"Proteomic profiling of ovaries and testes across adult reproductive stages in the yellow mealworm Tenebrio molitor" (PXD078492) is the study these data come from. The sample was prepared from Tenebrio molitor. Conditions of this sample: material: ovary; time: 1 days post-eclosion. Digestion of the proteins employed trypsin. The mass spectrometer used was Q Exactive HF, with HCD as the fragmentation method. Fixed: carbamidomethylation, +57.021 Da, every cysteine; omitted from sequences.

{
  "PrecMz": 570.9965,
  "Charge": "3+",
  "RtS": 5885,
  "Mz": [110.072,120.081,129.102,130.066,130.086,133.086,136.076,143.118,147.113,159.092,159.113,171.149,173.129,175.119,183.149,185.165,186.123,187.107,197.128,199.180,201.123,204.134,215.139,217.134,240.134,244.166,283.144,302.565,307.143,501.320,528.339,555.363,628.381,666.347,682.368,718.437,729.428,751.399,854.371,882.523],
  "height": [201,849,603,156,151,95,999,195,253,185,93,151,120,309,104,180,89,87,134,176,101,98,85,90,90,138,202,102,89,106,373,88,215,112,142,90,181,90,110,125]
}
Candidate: VVNVETNLITPSGIVR
Probability correct: 0.60
Ion assignments: a2 at 171.149, y1 at 175.119, y6 at 628.381, y7 at 729.428